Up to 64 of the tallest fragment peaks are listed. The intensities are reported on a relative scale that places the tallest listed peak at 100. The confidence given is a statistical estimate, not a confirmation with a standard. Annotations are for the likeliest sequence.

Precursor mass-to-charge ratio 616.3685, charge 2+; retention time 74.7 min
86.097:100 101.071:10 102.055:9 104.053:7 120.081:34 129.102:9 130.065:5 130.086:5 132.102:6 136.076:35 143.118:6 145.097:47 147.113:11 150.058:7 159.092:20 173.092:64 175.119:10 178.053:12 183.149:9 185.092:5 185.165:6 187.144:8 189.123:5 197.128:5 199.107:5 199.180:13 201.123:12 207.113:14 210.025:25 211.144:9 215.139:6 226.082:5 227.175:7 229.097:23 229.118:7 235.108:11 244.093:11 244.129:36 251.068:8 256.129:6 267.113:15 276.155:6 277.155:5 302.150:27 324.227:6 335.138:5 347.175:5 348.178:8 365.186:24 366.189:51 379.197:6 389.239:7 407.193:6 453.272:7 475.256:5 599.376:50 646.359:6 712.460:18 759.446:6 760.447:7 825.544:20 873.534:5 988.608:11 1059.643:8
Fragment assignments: 147.11: y_1 | 276.16: y_2 | 389.24: y_3 | 599.38: y_5 | 712.46: y_6 | 825.54: y_7 | 988.61: y_8 | 1059.64: y_9 | 173.09: b_2 | 244.13: b_3 | 407.19: b_4 | 129.10: y_1-H2O | 130.09: y_1-NH3 | 145.10: a_2 | 379.20: a_4 | 183.15: IP-CO internal | 199.18: LI-CO internal | 207.11: AY-CO internal | 211.14: IP internal | 227.18: LI internal | 235.11: AY internal | 277.16: YL internal | 324.23: LIP internal | 453.27: PLLE internal | 86.10: imm(L/I) | 102.06: imm(E) | 136.08: imm(Y)
Best hit: TAAYLIPLLEK, 0.99
Modified residues: none; Formula: C59H98N12O16; Intensity explained: 56%; Bond coverage: 8 of 10; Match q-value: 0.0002; Taxon: Porites lobata; Order not shown by the fragments: T1-A2, P7-L8

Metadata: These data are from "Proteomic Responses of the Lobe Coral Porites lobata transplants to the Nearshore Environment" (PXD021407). Sample: Porites lobata. Recorded for this sample: material: coral fragment; extract: host S9 post-mitochondrial protein fraction, tryptic digest. The proteins were cleaved with trypsin. The mass spectrometer used was Q Exactive, with HCD as the fragmentation method.